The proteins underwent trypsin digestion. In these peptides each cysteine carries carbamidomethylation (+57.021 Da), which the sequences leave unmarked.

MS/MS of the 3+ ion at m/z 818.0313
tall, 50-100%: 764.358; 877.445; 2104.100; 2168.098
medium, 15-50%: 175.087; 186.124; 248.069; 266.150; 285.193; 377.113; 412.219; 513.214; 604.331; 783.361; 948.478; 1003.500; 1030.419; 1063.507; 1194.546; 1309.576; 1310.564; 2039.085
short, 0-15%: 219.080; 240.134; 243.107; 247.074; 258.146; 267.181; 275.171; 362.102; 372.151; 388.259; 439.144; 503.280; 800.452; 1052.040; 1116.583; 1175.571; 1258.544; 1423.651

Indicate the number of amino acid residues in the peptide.
Peptide length = 21 residues.

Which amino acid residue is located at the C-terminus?
That is lysine (K).

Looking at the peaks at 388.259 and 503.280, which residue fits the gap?
The gap equals 115.021 and corresponds to aspartate (D), which has a residue mass of 115.027.

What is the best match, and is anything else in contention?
{"SCPSVQNQEIDMDALCTDLQK": 0.99}

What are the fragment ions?
764.358 (y6); 877.445 (y7); 1063.507 (y9); 248.069 (b2); 948.478 (y8); 604.331 (y5); 1309.576 (y11); 1194.546 (y10); 513.214 (b5-18); 1030.419 (b9); 412.219 (internal-PSVQ); 377.113 (internal-CTD); 388.259 (y3); 362.102 (internal-DMD); 1258.544 (b11); 247.074 (internal-DM); 503.280 (y4); 258.146 (y2-17); 275.171 (y2); 243.107 (internal-QN); 372.151 (internal-NQE); 219.080 (internal-DM-28)

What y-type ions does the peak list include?
y2, y3, y4, y5, y6, y7, y8, y9, y10 and y11.

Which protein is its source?
BZIP domain-containing protein (SMACR_06328, A0A8S9A3H6), residues 509 to 529.

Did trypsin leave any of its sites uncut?
None.